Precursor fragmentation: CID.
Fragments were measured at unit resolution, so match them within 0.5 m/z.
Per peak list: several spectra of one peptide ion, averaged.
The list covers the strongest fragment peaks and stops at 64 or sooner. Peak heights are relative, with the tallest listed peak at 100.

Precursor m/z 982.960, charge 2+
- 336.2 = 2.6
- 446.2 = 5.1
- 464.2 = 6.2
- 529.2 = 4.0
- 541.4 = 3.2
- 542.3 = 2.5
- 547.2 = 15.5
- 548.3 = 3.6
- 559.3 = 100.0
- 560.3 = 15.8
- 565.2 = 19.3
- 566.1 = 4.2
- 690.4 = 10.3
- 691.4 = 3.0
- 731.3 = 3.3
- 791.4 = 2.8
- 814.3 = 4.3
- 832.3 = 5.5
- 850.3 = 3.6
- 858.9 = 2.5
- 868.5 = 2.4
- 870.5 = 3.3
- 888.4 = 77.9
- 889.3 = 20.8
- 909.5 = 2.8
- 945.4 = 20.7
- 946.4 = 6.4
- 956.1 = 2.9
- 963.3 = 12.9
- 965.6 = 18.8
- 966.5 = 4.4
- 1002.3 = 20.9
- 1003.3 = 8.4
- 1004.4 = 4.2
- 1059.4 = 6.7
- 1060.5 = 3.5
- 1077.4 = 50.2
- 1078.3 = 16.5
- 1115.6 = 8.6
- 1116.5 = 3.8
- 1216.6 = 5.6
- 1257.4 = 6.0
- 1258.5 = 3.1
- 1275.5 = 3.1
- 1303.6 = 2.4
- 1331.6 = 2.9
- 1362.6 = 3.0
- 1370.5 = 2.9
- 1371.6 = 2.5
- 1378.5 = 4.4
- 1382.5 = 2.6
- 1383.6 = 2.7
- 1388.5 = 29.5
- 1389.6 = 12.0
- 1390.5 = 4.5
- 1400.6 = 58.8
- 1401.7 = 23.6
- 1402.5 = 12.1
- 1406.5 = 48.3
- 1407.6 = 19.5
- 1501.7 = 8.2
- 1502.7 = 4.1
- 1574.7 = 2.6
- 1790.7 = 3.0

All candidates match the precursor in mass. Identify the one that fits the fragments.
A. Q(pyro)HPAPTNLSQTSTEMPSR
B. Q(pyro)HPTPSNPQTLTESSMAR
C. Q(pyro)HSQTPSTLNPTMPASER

C

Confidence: 0.99
Annotated peaks:
mz,ion
336.2,b3+
446.2,b4-H2O+
464.2,b4+
547.2,b5-H2O+
559.3,y5+
560.3,y5+ M+1
565.2,b5+
566.1,b5+ M+1
690.4,y6+
691.4,y6+ M+1
731.3,b7-H2O+
791.4,y7+
832.3,b8-H2O+
850.3,b8+
858.9,y16++
870.5,y8-H2O+
888.4,y8+
889.3,y8+ M+1
945.4,b9-H2O+
963.3,b9+
1002.3,y9+
1003.3,y9+ M+1
1059.4,b10-H2O+
1077.4,b10+
1078.3,b10+ M+1
1115.6,y10+
1116.5,y10+ M+1
1216.6,y11+
1275.5,b12+
1303.6,y12+
1382.5,y13-H2O+
1383.6,y13-NH3+
1388.5,b13-H2O+
1400.6,y13+
1401.7,y13+ M+1
1406.5,b13+
1407.6,b13+ M+1
1501.7,y14+
1502.7,y14+ M+1
1574.7,b15+
1790.7,b17+